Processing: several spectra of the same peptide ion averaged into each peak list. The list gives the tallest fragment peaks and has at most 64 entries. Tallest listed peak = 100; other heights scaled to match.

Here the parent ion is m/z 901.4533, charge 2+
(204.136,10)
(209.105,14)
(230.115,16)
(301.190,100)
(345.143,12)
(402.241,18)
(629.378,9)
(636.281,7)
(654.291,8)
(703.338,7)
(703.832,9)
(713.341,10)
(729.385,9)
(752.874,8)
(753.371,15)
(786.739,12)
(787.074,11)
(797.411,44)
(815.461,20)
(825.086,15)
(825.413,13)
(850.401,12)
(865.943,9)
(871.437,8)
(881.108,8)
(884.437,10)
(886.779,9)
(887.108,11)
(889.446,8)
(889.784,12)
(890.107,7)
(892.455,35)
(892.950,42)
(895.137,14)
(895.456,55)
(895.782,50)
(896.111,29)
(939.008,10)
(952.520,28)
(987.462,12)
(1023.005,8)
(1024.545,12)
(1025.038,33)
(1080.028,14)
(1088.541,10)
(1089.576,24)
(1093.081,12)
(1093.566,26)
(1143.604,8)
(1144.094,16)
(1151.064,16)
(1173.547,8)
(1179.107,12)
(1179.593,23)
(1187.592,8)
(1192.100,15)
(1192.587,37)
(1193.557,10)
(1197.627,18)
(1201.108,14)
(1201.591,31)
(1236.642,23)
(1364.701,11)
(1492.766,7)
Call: AHTQQFHHWQVLNR
Estimated confidence: 0.99
Alternative assignments: n/a
Elemental formula: C81H116N28O20
Calculated mass: 1800.8921 Da
Intensity explained: 27%
Cleavages seen: 9 of 13
Order not fixed by the main ion series: Q10-R14
Fragment matches:
ion	m/z
y5+	629.378
y6+	815.461
y7+	952.520
y8+	1089.576
y9+	1236.642
y10+	1364.701
y11+	1492.766
y12++	797.411
y13++	865.943
b2+	209.105
b6+	713.341
b7+	850.401
b8+	987.462
b9+	1173.547
parent-H2O++	892.455
parent-NH3++	892.950

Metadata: The sample material stems from Escherichia coli. Note that fragmentation was by HCD.